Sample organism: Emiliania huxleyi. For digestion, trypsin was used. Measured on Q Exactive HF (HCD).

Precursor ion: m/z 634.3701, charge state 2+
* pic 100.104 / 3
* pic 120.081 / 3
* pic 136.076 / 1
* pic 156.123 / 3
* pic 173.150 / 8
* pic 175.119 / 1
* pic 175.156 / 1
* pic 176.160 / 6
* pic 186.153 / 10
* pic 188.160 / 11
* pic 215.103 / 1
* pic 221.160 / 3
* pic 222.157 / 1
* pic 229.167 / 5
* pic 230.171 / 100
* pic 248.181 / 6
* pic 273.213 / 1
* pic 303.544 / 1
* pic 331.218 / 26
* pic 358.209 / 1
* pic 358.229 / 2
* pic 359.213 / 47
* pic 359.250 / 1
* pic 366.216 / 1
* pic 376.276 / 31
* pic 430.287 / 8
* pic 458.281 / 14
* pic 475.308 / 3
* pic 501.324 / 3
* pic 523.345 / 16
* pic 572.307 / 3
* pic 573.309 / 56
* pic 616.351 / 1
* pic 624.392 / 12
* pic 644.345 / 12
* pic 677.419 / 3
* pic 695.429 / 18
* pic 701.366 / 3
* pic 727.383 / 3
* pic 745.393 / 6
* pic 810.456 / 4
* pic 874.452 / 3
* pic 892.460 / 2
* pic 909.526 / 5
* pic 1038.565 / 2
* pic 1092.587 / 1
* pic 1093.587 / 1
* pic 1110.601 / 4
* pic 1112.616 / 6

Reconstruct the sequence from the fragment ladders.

Given a precursor m/z of 634.3701 and a charge of 2+, the neutral mass equals 1266.726 Da.

For the y series, read from the C-terminus and start from water plus a proton (19.018):
y1 376.276: +357.258 = K(+229.16)
y2 523.345: +147.069 = F
y3 624.392: +101.047 = T
y4 695.429: +71.037 = A
y5 810.456: +115.027 = D
y6 909.526: +99.070 = V
Last y ion to whole peptide (MH+): 358.21 = E with the terminal +229.16

b ions in order from the N-terminus, measured from a proton (1.007):
b1 359.213: +358.206 = E with the terminal +229.16
b2 458.281: +99.068 = V
b3 573.309: +115.028 = D
b4 644.345: +71.036 = A
b5 745.393: +101.048 = T
b6 892.460: +147.067 = F
From the last b ion to the whole peptide (MH+, less water): 357.26 = K(+229.16)

Answer: the peptide is [TMT6plex]-EVDATFK[TMT6plex], with calculated mass 1266.723 Da.

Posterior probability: 99%
Fragment matches:
120.08 → imm. F
215.10 → int. VD
230.17 → cleaved tag
331.22 → a1
359.21 → b1
359.25 → y1-NH3
376.28 → y1
430.29 → a2
458.28 → b2
523.35 → y2
573.31 → b3
616.35 → a4
624.39 → y3
644.35 → b4
677.42 → y4-H2O
695.43 → y4
727.38 → b5-H2O
745.39 → b5
810.46 → y5
874.45 → b6-H2O
892.46 → b6
909.53 → y6